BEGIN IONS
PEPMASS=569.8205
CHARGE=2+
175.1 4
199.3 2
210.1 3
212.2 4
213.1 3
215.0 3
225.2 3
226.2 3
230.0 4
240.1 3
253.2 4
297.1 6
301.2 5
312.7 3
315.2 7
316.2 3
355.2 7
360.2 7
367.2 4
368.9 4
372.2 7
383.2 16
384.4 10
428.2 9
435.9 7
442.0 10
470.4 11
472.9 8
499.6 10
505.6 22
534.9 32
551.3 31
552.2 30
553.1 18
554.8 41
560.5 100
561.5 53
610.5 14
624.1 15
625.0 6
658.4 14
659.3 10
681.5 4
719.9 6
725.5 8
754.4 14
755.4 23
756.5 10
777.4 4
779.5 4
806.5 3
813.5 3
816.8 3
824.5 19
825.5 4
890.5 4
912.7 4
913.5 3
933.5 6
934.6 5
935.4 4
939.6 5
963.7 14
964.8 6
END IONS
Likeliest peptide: KADVDLHK[+57.0215]R (moderate)
Matched peaks: {"y1": 175.1, "b3": 315.2, "y2": 360.2, "y7 2+": 470.4, "p-H2O 2+": 560.5, "y4": 610.5, "y5": 725.5, "b7": 779.5, "y6-H2O": 806.5, "y6": 824.5, "y6 M+1": 825.5, "y7": 939.6}

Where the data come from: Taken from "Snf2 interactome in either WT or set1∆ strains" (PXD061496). The sample was taken from Saccharomyces cerevisiae. Proteins were cut into peptides with trypsin. MS used: Orbitrap Fusion. Low-resolution MS/MS; allow 0.5 m/z on fragment masses.